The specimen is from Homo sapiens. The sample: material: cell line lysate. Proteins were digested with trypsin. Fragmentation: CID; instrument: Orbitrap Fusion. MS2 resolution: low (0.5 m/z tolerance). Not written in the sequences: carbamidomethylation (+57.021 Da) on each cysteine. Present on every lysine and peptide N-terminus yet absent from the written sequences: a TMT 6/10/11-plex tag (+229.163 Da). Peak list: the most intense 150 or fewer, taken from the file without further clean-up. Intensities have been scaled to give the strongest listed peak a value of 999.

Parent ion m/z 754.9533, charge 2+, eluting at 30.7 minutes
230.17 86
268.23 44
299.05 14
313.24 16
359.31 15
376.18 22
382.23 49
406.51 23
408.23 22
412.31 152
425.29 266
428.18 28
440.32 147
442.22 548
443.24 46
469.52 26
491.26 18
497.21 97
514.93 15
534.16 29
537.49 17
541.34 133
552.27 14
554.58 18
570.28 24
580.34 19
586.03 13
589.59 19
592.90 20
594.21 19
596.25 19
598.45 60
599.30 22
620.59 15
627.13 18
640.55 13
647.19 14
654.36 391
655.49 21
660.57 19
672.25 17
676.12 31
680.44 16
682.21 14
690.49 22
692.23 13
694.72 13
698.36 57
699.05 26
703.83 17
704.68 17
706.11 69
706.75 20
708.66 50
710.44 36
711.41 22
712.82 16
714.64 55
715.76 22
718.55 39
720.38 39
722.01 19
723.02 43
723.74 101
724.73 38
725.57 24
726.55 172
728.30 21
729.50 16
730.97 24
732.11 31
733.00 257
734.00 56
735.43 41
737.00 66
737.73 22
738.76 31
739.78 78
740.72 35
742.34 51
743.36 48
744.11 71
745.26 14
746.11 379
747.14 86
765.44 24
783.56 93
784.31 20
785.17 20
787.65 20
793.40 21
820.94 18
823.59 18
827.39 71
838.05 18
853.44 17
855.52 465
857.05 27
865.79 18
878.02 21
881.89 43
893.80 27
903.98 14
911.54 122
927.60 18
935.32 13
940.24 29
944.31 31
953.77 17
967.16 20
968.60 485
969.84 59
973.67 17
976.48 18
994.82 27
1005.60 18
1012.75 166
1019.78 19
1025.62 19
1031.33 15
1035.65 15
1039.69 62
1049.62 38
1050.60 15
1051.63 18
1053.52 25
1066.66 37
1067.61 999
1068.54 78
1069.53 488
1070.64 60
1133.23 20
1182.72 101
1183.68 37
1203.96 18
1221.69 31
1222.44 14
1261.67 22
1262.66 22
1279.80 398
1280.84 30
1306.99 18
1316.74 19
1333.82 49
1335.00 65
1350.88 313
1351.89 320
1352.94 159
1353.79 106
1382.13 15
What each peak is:
  442.22 y4
  541.34 y5 +V
  654.36 y6 +L
  783.56 y7 +E
  911.54 y8 +Q
  1012.75 y9 +T
  1069.53 y10 +G
  1182.72 y11 +L
  440.32 b2 +PL
  497.21 b3 +G
  598.45 b4 +T
  726.55 b5 +Q
  855.52 b6 +E
  968.60 b7 +L
  1067.61 b8 +V
  1221.69 b10 +PG
  1335.00 b11 +L
  425.29 y4-17
  765.44 y7-18
  1049.62 b8-18
  412.31 a2
  698.36 a5
  746.11 parent-18^2
  443.24 y4 iso1
  599.30 b4 iso1
  655.49 y6 iso1
  1068.54 b8 iso1
  1070.64 y10 iso1
  1183.68 y11 iso1
Plausible peptides:
* PLGTQELVPGLR, probability 0.99
Formula: C65[13C]4H118N17[15N]O19; Calculated monoisotopic mass: 1507.8925 Da; Bond coverage: 10 of 11; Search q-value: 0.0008; Protein: Isoform 2 of Ubiquitin carboxyl-terminal hydrolase 19 (USP19, O94966-2); Neutral mass: 1507.892 Da; Order not shown by the fragments: P9-G10